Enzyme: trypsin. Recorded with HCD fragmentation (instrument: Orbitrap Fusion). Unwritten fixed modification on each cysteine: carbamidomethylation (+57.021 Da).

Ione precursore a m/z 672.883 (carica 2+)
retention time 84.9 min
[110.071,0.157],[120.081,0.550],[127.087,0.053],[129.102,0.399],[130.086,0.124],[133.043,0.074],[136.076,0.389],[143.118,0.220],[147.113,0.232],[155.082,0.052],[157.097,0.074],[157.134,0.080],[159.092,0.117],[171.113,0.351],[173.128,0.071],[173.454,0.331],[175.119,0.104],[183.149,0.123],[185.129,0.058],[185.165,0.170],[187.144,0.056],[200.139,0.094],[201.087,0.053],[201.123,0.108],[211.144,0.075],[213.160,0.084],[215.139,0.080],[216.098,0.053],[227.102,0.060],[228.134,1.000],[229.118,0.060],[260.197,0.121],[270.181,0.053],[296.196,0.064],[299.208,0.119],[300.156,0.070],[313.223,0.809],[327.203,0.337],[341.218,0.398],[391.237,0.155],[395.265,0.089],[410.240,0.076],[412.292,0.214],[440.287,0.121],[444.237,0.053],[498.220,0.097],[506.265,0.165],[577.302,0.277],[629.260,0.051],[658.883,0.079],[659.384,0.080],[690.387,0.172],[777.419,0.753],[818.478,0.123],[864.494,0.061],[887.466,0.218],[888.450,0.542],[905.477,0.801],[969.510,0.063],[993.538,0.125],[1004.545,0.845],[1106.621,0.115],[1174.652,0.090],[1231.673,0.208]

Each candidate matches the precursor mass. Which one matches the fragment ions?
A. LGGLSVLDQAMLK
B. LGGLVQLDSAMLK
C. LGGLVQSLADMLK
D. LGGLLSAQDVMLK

It's C: LGGLVQSLADMLK. Matching the b and y ions to the spectrum gives 9 for A, 12 for B, 15 for C and 9 for D.

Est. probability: 99%
Assignments:
- y_1, 147.113
- y_2, 260.197
- y_3, 391.237
- y_4, 506.265
- y_5, 577.302
- y_6, 690.387
- y_7, 777.419
- y_8, 905.477
- y_9, 1004.545
- y_11, 1174.652
- y_12, 1231.673
- b_2, 171.113
- b_3, 228.134
- b_4, 341.218
- b_5, 440.287
- y_1-H2O, 129.102
- y_1-NH3, 130.086
- y_8-H2O, 887.466
- y_8-NH3, 888.450
- y_8-H2O^2, 444.237
- a_2, 143.118
- a_3, 200.139
- a_4, 313.223
- a_5, 412.292
- int. LA-CO, 157.134
- int. SL-CO, 173.128
- int. LA, 185.129
- int. LV-CO, 185.165
- int. SL, 201.123
- int. LV, 213.160
- int. QS, 216.098
- int. GLV, 270.181
- int. LAD, 300.156
- int. GGLV, 327.203